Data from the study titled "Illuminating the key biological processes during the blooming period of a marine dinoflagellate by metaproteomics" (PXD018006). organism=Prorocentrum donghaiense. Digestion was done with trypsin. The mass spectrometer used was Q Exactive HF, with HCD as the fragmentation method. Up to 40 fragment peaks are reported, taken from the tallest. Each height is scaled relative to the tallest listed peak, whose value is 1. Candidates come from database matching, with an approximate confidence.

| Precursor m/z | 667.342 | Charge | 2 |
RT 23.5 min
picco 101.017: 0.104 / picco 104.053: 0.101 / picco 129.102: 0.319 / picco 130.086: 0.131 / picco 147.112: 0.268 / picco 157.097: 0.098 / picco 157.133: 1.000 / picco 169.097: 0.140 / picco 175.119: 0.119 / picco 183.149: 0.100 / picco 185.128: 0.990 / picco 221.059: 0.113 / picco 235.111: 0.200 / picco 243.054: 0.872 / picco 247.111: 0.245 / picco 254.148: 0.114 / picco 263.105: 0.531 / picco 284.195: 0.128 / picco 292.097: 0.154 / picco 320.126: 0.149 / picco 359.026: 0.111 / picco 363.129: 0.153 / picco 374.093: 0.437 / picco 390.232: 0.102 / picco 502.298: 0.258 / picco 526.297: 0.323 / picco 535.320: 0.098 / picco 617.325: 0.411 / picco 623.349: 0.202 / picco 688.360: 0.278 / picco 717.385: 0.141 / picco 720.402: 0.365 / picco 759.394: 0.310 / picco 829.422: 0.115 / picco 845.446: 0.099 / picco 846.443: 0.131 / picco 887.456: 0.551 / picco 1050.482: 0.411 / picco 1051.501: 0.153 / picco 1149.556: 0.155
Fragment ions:
* 147.112 = y1 +K
* 502.298 = y5
* 617.325 = y6 +D
* 688.360 = y7 +A
* 759.394 = y8 +A
* 887.456 = y10 +GA
* 1050.482 = y11 +M[Dioxidation]
* 1149.556 = y12 +V
* 185.128 = b2 +AI
* 284.195 = b3 +V
* 129.102 = y1-H2O
* 130.086 = y1-NH3
* 157.133 = a2
* 221.059 = internal M[Dioxidation]G
* 235.111 = internal VM[Dioxidation]-CO
* 263.105 = internal VM[Dioxidation]
* 292.097 = internal M[Dioxidation]GA
* 320.126 = internal VM[Dioxidation]G
* 363.129 = internal M[Dioxidation]GAA
* 104.053 = immonium M
Peptide: AIVM[Dioxidation]GAAADGNALK
Confidence: 90%
Runners-up: none in contention
PTMs: dioxidation on M4 | Chemical formula: C55H96N16O20S | Monoisotopic mass: 1332.6708 Da | Cleavages seen: 8 of 13 | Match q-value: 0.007 | Source protein: Peridinin-chlorophyll a-binding protein (PCP, A0A2U8YM09)